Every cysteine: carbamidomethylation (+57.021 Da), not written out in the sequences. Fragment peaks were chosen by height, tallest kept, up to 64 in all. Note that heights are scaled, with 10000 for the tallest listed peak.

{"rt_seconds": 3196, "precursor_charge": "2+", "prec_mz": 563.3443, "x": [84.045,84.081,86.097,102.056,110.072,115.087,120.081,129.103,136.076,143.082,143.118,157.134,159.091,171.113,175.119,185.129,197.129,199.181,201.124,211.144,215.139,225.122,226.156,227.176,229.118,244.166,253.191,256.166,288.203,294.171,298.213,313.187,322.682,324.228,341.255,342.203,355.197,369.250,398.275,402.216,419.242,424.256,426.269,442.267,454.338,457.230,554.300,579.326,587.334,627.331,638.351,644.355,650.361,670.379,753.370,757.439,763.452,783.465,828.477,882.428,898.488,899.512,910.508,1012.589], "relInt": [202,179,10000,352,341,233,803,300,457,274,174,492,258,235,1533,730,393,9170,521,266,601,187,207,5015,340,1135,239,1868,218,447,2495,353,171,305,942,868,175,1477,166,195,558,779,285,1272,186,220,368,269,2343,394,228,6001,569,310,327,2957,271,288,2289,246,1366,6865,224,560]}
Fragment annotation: 175.119 y1 +R, 288.203 y2 +L, 419.242 y3 +M, 587.334 y5 +PA, 294.171 y5++, 644.355 y6 +G, 322.682 y6++, 757.439 y7 +L, 828.477 y8 +A, 899.512 y9 +A, 1012.589 y10 +L, 227.176 b2 +IL, 298.213 b3 +A, 369.250 b4 +A, 402.216 y3-NH3, 627.331 y6-NH3, 199.181 a2, 341.255 a4, 115.087 internal AA-CO, 143.082 internal AA, 143.118 internal LG-CO, 157.134 internal LA-CO, 171.113 internal LG, 185.129 internal LA, 256.166 internal LAA, 313.187 internal AALG, 86.097 Imm-L/I
Likeliest peptide: ILAALGPAMLR (prob. 99%)
Modifications: none | Explained intensity: 79% | Bond coverage: 9 of 10 | Protein: Luciferase-like domain-containing protein (FRAAL2905, Q0RLQ5) | Position in protein: 129-139 | Organism: Frankia alni | Precursor neutral mass: 1124.674 Da

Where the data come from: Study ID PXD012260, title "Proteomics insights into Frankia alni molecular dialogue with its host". Sample organism: Frankia alni ACN14a. The peptides come from proteins digested with trypsin. The data come from Q Exactive.